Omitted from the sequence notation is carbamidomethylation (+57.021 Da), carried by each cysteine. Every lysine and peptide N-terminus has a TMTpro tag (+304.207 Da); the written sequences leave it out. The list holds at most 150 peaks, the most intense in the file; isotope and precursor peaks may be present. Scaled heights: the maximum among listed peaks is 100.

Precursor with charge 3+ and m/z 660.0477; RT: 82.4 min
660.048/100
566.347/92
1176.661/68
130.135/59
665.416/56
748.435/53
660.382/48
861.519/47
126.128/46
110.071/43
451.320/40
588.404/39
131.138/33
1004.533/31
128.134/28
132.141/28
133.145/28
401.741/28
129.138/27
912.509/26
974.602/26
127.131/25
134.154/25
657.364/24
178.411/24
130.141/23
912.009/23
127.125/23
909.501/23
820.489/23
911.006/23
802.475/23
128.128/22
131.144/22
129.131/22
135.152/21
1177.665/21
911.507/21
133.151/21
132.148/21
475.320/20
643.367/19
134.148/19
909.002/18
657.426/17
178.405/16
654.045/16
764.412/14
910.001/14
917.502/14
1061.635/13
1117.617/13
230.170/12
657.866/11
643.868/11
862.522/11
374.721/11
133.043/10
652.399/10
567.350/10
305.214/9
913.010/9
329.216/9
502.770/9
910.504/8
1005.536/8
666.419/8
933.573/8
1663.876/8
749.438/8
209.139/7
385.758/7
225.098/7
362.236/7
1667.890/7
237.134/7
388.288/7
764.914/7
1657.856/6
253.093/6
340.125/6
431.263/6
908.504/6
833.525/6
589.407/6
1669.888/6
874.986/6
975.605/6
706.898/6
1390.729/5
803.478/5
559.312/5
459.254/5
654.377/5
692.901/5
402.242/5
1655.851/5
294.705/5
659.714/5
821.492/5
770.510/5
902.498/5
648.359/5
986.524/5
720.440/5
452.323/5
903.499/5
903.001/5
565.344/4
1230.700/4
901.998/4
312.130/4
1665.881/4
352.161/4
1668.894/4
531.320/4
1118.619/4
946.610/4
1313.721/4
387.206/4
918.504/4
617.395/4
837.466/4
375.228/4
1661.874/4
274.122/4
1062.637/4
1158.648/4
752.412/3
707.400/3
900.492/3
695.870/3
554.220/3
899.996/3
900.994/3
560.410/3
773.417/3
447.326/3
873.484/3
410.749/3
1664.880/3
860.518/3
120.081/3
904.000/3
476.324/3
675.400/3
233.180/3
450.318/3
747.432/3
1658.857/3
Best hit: GLLCLLSDHVDK - very strong, 99%
Molecular formula: C75[13C]14H150N18[15N]4O25S
Theoretical neutral mass: 1977.1214 Da
Precursor error: -0.1 ppm
Cleavages seen: 11 of 11
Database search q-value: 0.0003
Protein's organism: Homo sapiens
Order not shown by the fragments: none
Fragment assignments: 660.048 precursor³⁺ | 566.347 y2 | 1176.661 b8 | 130.135 tag reporter | 665.416 y3 | 748.435 b4 | 660.382 precursor³⁺+i | 861.519 b5 | 126.128 tag reporter | 110.071 immonium H | 451.320 y1 | 588.404 b3 | 131.138 tag reporter | 1004.533 y6 | 128.134 tag reporter | 132.141 tag reporter | 133.145 tag reporter | 401.741 y4²⁺ | 129.138 tag reporter | 974.602 b6 | 127.131 tag reporter | 134.154 tag reporter | 657.364 b9²⁺ | 130.141 tag reporter | 127.125 tag reporter | 802.475 y4 | 128.128 tag reporter | 131.144 tag reporter | 129.131 tag reporter | 135.152 tag reporter | 1177.665 b8+i | 133.151 tag reporter | 132.148 tag reporter | 475.320 b2 | 134.148 tag reporter | 654.045 precursor-H2O³⁺ | 764.412 b11²⁺ | 917.502 y5 | 1061.635 b7 | 1117.617 y7 | 657.866 b9²⁺+i | 862.522 b5+i | 133.043 immonium C(cam) | 567.350 y2+i | 305.214 whole tag | 502.770 y6²⁺ | 1005.536 y6+i | 666.419 y3+i | 749.438 b4+i | 209.139 int. HV-CO | 225.098 int. DH-CO | 362.236 b1 | 237.134 int. HV | 764.914 b11²⁺+i | 253.093 int. DH | 340.125 int. SDH | 833.525 a5 | 589.407 b3+i | 975.605 b6+i | 706.898 b10²⁺ | 1390.729 y9 | 803.478 y4+i | 559.312 y7²⁺ | 459.254 y5²⁺ | 654.377 precursor-H2O³⁺+i | 402.242 y4²⁺+i | 648.359 b9-H2O²⁺ | 986.524 y6-H2O | 720.440 a4 | 452.323 y1+i | 1230.700 y8 | 352.161 int. DHV | 1118.619 y7+i | 946.610 a6 | 1313.721 b9 | 387.206 int. LLC | 918.504 y5+i | 274.122 int. LC | 1062.637 b7+i | 1158.648 b8-H2O | 752.412 y10²⁺ | 707.400 b10²⁺+i | 695.870 y9²⁺ | 560.410 a3 | 447.326 a2 | 476.324 b2+i

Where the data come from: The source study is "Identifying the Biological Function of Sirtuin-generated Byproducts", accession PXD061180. Derived from Homo sapiens. Experimental condition: strain: HCT116; material: cell lysate; extract: soluble fraction after 48-58 °C heat gradient; multiplexed treatments: water control, O-acetyl-ADP-ribose, ADP-ribose, nicotinamide, NAD, AMP (1 mM each). Protein cleavage by trypsin. Recorded with HCD fragmentation (instrument: Orbitrap Fusion Lumos).